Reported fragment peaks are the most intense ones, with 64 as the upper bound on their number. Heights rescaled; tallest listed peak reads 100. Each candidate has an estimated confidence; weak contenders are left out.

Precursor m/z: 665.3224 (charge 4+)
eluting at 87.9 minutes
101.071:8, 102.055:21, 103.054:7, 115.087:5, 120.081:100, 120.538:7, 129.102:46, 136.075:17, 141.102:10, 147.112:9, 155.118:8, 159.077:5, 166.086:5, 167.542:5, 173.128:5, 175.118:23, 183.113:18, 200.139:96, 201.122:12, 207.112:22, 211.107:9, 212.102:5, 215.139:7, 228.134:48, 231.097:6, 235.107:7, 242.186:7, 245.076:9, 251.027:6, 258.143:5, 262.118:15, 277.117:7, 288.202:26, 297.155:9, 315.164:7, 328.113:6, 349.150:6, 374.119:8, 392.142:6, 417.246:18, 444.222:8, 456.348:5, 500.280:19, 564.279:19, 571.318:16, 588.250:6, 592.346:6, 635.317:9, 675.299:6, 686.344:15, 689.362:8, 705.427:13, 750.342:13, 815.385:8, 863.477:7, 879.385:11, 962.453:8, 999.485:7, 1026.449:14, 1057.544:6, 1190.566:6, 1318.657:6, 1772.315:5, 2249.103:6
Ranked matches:
1. NLSFNITEDELKEVFEDAM(+15.99)EIR, very high, 99%
Modifications: oxidation on M19
Molecular formula: C115H180N28O42S
Calculated mass: 2657.2531 Da
Error: +2.8 ppm
Share of listed intensity explained: 75%
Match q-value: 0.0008
Source protein: Nucleolin (Ncl, P09405)
Position in protein: 401-422
Precursor neutral mass: 2657.260 Da
Fragment ions: y1 175.118; y2 288.202; y3 417.246; y4 564.279; y5 635.317; y6 750.342; y7 879.385; y8 1026.449; b2 228.134; b3 315.164; b6 689.362; y4-CH4SO 500.280; y5-CH4SO 571.318; y6-CH4SO 686.344; y7-CH4SO 815.385; y8-CH4SO 962.453; y10-CH4SO 1190.566; y11-CH4SO 1318.657; b2-NH3 211.107; b3-H2O 297.155; b4-H2O 444.222; a2 200.139; int LS-CO 173.128; int LS-H2O 183.113; int LS 201.122; int SF-CO 207.112; int IT 215.139; int TE 231.097; int SF 235.107; int LK 242.186; int ED 245.076; int KE 258.143; int FN 262.118; int FE 277.117; int SFN 349.150; int EDE 374.119; int FED 392.142; imm(E) 102.055; imm(F) 120.081

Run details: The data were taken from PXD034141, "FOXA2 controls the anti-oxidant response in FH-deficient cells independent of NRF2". Sample origin: Mus musculus. Conditions of this sample: strain: Fh1fl/fl cell line; material: cells; genotype: wild type (Fh1 floxed); time: 48 hours culture; extract: RIME immunoprecipitation, on-bead tryptic digest. The proteins were cleaved with trypsin. MS instrument: Q Exactive HF | fragmentation: HCD.